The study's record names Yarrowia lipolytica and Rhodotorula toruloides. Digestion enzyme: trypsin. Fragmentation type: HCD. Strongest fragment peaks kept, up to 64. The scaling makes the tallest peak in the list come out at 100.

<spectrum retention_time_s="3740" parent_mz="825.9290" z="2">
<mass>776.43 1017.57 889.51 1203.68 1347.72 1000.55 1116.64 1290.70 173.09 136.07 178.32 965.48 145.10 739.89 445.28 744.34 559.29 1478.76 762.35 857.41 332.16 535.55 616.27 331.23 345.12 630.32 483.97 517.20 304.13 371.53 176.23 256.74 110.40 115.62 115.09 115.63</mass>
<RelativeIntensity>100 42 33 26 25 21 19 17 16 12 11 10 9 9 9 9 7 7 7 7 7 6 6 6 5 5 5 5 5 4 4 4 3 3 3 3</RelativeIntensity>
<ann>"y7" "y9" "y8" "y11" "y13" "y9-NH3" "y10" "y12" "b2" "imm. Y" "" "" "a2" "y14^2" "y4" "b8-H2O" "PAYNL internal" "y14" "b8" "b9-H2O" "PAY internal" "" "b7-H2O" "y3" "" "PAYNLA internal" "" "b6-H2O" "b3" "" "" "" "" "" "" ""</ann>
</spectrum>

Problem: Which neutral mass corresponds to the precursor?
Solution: Mass (neutral) 1649.843 Da, computed as (m/z − 1.00728) × 2.

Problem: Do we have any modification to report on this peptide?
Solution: Negative.

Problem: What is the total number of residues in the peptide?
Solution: A total of 16 residues.

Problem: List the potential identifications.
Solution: TAMGSSVQLPAYNLAK
Assignment confidence: high, 99%
Next best: none found

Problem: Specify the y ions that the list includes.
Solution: y3, y4, y7, y8, y9, y10, y11, y12, y13 and y14.

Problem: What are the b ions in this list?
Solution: b2, b3 and b8.

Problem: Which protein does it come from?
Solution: Oxaloacetate carrier (Rt10032_c02g0910, A0A511K958, Rhodotorula toruloides), residues 244 to 259 (other genes whose proteins hold it: 3).

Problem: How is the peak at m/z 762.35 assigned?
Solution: The signal at m/z 762.35 corresponds to b8, namely the first 8 residues (TAMGSSVQ), charge 1+.